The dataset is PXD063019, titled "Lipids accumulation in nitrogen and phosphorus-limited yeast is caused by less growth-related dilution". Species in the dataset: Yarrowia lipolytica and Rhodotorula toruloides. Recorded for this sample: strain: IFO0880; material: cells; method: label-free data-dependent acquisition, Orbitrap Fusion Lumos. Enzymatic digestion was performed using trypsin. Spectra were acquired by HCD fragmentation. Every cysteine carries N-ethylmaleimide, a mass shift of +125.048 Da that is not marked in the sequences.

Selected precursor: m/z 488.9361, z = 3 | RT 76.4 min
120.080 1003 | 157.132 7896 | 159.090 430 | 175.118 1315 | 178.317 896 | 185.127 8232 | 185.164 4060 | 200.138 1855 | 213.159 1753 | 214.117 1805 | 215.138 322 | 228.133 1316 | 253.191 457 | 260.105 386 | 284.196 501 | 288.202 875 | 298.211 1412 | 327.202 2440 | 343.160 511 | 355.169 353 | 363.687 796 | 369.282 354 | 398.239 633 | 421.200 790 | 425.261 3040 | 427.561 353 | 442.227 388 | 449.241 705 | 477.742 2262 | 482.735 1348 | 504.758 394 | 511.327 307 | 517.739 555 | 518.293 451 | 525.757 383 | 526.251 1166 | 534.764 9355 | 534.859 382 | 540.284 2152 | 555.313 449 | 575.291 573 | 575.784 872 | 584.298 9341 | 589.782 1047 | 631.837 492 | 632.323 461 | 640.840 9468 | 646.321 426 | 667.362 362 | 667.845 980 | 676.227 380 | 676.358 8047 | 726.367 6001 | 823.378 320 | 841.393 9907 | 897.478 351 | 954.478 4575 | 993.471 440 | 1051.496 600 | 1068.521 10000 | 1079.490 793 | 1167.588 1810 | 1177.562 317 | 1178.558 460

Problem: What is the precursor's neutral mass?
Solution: Subtract 1.00728 from the m/z and multiply the result by 3: 1463.786 Da.

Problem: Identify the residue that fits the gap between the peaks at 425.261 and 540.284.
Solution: With a residue mass of 115.027, aspartate (D) matches the gap of 115.023.

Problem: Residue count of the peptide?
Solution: 12 residues.

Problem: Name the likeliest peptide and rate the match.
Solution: IALVNLDWDHLR
Reliability: firm, 99%
Could also be: -

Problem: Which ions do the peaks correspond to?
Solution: 1068.52 y8, 841.39 y6, 640.84 y10^2, 534.76 y8^2, 584.30 y9^2, 185.13 b2, 676.36 y11^2, 157.13 a2, 726.37 y5, 954.48 y7, 185.16 internal LV-CO, 425.26 y3, 327.20 internal LVN, 477.74 y7^2, 540.28 y4, 200.14 internal NL-CO, 1167.59 y9, 214.12 internal VN, 213.16 internal LV, 298.21 b3, 228.13 internal NL, 175.12 y1, 526.25 y8-NH3^2, 667.85 y11-NH3^2, 288.20 y2, 575.78 y9-NH3^2, 363.69 y5^2, 421.20 y6^2, 398.24 internal ALVN, 1051.50 y8-NH3, 575.29 y9-H2O^2, 343.16 internal NLD, 284.20 internal ALV, 631.84 y10-H2O^2, 632.32 y10-NH3^2, 159.09 Imm-W, 442.23 internal VNLD, 525.76 y8-H2O^2, 355.17 y5-NH3^2, 427.56 y10^3, 823.38 y6-H2O, 511.33 b5